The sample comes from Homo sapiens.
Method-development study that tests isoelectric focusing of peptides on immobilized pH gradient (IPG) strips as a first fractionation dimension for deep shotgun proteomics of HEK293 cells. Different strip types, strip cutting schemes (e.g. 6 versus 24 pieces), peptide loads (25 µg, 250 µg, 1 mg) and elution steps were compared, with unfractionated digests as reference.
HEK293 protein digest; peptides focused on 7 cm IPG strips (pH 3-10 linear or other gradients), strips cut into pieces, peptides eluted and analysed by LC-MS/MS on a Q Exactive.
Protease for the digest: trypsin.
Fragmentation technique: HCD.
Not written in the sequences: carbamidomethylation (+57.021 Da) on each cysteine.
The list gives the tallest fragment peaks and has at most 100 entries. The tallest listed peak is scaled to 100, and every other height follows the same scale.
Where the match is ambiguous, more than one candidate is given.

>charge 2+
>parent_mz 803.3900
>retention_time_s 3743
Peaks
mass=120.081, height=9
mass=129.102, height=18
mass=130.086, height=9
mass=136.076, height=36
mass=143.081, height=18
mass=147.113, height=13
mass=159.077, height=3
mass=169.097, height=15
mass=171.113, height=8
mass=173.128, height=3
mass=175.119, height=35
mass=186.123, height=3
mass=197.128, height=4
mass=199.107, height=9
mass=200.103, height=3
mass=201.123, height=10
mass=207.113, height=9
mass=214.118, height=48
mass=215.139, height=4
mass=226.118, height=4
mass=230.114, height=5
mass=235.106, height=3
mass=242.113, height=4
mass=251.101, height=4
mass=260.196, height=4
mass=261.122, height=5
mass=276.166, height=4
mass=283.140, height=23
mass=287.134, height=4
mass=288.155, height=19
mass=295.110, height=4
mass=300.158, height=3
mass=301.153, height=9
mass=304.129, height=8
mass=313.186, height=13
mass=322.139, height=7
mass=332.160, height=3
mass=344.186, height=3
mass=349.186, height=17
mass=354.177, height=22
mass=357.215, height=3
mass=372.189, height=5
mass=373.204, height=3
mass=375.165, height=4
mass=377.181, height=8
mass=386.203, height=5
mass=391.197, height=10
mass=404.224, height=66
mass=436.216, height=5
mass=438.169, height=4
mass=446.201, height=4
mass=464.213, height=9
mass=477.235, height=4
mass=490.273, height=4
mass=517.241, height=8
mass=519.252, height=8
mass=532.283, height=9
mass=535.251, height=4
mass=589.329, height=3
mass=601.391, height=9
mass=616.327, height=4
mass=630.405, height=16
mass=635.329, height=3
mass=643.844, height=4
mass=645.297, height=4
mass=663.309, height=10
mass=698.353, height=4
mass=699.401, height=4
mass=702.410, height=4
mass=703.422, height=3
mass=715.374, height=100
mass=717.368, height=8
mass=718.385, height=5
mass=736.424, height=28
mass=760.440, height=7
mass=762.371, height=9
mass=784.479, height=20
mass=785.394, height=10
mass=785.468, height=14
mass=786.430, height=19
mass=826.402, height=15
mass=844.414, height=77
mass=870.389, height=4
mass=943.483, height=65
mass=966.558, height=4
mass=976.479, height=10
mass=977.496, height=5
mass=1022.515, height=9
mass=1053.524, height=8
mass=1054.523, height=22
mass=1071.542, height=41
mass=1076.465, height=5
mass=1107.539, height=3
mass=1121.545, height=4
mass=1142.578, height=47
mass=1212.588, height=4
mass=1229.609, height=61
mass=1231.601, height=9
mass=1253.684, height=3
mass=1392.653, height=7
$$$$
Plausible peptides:
1) AAAYSAQVQ(deam)PVDGATR	high, 99%
Elemental formula: C68H108N20O25
Theoretical neutral mass: 1604.7794 Da
Mass error: -8.7 ppm
Explained intensity: 62%
Cleavages seen: 12 of 15
From protein: UPF0488 protein C8orf33 (C8orf33, Q9H7E9)
Species: Homo sapiens
Order not fixed by the main ion series: P10-V11, G13-A14
Ion assignments: 136.076 Imm-Y | 143.081 b2 | 159.077 internal SA | 175.119 y1 | 186.123 a3 | 197.128 internal PV | 200.103 internal AQ | 207.113 internal AY-28 | 214.118 b3 | 230.114 internal GAT | 235.106 internal AY | 251.101 internal YS | 276.166 y2 | 287.134 internal SAQ | 304.129 internal AYS-18 | 322.139 internal AYS | 349.186 a4 | 377.181 b4 | 386.203 internal SAQV | 404.224 y4 | 436.216 a5 | 446.201 b5-18 | 464.213 b5 | 517.241 b6-18 | 519.252 y5 | 535.251 b6 | 645.297 b7-18 | 663.309 b7 | 715.374 y7 | 762.371 b8 | 826.402 y8-18 | 844.414 y8 | 943.483 y9 | 1053.524 y10-18 | 1054.523 y10-17 | 1071.542 y10 | 1142.578 y11 | 1212.588 y12-17 | 1229.609 y12